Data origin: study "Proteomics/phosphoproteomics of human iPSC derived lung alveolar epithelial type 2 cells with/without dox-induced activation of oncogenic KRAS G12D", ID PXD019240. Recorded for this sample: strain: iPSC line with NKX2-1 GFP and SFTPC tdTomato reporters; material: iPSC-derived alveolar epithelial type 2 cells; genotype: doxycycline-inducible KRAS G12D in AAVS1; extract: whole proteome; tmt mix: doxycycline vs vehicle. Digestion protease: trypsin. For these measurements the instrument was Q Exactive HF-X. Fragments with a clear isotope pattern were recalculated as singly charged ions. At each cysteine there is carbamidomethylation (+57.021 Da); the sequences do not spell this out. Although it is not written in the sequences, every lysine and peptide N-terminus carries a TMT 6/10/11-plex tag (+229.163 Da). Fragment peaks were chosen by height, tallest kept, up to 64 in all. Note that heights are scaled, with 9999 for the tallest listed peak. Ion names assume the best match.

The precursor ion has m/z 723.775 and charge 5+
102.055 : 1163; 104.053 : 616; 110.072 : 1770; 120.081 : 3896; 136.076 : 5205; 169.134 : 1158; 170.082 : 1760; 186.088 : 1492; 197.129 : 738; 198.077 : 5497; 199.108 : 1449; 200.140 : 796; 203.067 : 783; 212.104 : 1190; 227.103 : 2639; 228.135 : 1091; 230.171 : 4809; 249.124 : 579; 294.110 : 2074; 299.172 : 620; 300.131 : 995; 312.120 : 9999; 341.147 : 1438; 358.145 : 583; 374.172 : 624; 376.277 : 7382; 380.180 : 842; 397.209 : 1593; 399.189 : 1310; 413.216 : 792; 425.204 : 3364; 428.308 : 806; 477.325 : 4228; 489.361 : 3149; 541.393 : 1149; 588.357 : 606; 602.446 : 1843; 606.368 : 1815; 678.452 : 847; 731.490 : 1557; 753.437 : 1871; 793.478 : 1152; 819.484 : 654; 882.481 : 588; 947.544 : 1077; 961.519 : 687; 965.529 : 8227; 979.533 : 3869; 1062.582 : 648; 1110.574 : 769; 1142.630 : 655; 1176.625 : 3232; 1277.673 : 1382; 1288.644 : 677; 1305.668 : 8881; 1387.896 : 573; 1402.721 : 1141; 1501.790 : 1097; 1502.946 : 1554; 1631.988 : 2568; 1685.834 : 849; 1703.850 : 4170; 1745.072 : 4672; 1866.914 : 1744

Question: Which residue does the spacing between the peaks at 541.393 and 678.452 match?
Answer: The step is 137.059; histidine (H) has residue mass 137.059 and matches it.

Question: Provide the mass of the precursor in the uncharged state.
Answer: Taking the proton mass 1.00728 off the m/z and then multiplying by 5 gives 3613.839 Da.

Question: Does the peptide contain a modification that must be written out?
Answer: No modifications to list.

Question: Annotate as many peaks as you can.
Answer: 376.277 [y1 +K] | 477.325 [y2 +T] | 606.368 [y3 +E] | 753.437 [y4 +F] | 882.481 [y5 +E] | 979.533 [y6 +P] | 1110.574 [y7 +M] | 428.308 [b2 +VV] | 541.393 [b3 +L] | 678.452 [b4 +H] | 793.478 [b5 +D] | 965.529 [b7 +GD] | 1062.582 [b8 +P] | 1176.625 [b9 +N] | 1305.668 [b10 +E] | 1402.721 [b11 +P] | 1501.790 [b12 +V] | 1703.850 [b14 +SD] | 1866.914 [b15 +Y] | 588.357 [y3-H2O] | 961.519 [y6-H2O] | 1288.644 [b10-NH3] | 1685.834 [b14-H2O] | 1277.673 [a10] | 169.134 [int(PV-CO)] | 186.088 [int(NA)] | 197.129 [int(PV)] | 199.108 [int(EP-CO)] | 200.140 [int(IN-CO)] | 203.067 [int(SD)] | 212.104 [int(PN)] | 227.103 [int(EP)] | 228.135 [int(IN)] | 299.172 [int(INA)] | 300.131 [int(NAN)] | 341.147 [int(PNE)] | 358.145 [int(MPE)] | 374.172 [int(PEF)] | 399.189 [int(PVSD)] | 413.216 [int(INAN)] | 102.055 [immonium E] | 104.053 [immonium M] | 110.072 [immonium H] | 120.081 [immonium F] | 136.076 [immonium Y] | 230.171 [tag ion]

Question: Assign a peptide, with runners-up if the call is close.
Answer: VVLHDGDPNEPVSDYINANIIMPEFETK
Reliability: 0.99

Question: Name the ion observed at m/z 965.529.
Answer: At m/z 965.529 the ion is b7, which denotes the first 7 residues (VVLHDGD), charge 1+.

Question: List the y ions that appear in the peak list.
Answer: y1, y2, y3, y4, y5, y6 and y7.

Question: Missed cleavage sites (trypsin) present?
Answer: None present.

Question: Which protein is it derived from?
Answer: Tyrosine-protein phosphatase non-receptor type 11 (PTPN11, Q06124), residues 290 to 317.